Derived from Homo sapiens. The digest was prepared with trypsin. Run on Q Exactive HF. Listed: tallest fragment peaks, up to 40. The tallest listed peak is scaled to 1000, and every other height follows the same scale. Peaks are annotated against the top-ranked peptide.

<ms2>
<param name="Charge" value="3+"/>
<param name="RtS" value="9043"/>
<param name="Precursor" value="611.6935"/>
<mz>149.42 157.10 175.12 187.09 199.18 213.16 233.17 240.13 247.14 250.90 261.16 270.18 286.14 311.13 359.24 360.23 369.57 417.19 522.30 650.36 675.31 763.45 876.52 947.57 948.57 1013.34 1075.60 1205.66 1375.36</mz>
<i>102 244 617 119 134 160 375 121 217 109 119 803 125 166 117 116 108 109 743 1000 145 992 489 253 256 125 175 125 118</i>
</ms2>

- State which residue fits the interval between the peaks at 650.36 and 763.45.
  Observed 113.09, residue mass 113.08, matched to leucine or isoleucine (L/I).

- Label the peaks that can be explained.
  650.36	y5
763.45	y6
270.18	b3
522.30	y4
175.12	y1
876.52	y7
233.17	int(FL-CO)
948.57	y8 M+1
947.57	y8
157.10	b2
247.14	int(VF)
213.16	int(VL)
261.16	int(FL)
359.24	y3

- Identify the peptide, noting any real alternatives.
  GVLVFLEQALIQYALR (confident, 99%)

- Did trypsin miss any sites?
  Zero missed sites.

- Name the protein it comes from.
  Serine--tRNA ligase, cytoplasmic (SARS1, P49591), residues 198 to 213.

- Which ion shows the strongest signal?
  At m/z 650.36 the ion is y5, which denotes the last 5 residues (QYALR), charge 1+.